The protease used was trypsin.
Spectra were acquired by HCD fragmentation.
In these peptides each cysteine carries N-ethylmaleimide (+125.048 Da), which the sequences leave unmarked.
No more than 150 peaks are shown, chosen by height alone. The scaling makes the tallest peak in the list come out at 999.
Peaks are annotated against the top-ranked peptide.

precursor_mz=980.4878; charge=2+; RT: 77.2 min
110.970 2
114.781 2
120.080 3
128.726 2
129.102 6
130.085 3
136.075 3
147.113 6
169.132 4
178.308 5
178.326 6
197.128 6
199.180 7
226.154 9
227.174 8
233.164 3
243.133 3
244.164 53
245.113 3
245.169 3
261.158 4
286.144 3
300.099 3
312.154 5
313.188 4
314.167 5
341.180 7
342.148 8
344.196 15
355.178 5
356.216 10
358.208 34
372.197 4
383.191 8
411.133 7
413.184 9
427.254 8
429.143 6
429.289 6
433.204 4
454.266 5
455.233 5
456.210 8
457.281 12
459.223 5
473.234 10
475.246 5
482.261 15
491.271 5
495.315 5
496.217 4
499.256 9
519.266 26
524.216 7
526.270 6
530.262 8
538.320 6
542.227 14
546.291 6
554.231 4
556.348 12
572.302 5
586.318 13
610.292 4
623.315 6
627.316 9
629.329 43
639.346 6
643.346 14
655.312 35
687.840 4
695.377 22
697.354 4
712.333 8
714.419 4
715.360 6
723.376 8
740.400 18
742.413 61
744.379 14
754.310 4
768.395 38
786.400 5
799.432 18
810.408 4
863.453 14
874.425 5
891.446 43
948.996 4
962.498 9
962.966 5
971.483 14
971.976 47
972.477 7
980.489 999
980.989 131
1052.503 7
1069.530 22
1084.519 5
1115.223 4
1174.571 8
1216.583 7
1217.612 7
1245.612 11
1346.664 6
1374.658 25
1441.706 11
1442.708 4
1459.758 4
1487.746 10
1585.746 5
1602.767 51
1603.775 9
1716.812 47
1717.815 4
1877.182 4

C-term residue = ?
Lysine (K)

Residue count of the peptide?
Number of residues: 16.

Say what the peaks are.
147.11 (y1 +K), 244.16 (y2 +P), 358.21 (y3 +N), 473.23 (y4 +D), 586.32 (y5 +L), 715.36 (y6 +E), 786.40 (y7 +A), 1069.53 (y9 +PW), 1441.71 (y12 +PQF), 372.20 (b3 +RNT), 519.27 (b4 +F), 744.38 (b6 +PQ), 891.45 (b7 +F), 1174.57 (b9 +PW), 1245.61 (b10 +A), 623.32 (b10^2+), 1374.66 (b11 +E), 1487.75 (b12 +L), 1602.77 (b13 +D), 1716.81 (b14 +N), 129.10 (y1-H2O), 130.09 (y1-NH3), 226.15 (y2-H2O), 341.18 (y3-NH3), 456.21 (y4-NH3), 697.35 (y6-H2O), 768.40 (y7-H2O), 1052.50 (y9-NH3), 874.43 (b7-NH3), 1585.75 (b13-NH3), 491.27 (a4), 863.45 (a7), 1217.61 (a10), 1346.66 (a11), 971.48 (p-H2O^2+), 971.98 (p-NH3^2+), 980.49 (p^2+), 243.13 (int(EL)), 355.18 (int(PWA)), 712.33 (int(PWAELD)), 120.08 (F immonium), 245.17 (y2 13C), 972.48 (p-NH3^2+ 13C), 980.99 (p^2+ 13C), 1442.71 (y12 13C), 1603.78 (b13 13C), 1717.82 (b14 13C)

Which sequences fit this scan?
RNTFPQFPWAELDNPK
Confidence in the match: 0.99

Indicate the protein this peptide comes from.
protein kinase C (FGENESH: predicted gene_14.205, A0A0K3CMC6, Rhodotorula toruloides), residues 370 to 385 (shared; other genes: 3).

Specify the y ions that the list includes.
y1, y2, y3, y4, y5, y6, y7, y9 and y12.

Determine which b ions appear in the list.
b3, b4, b6, b7, b9, b10, b11, b12, b13 and b14.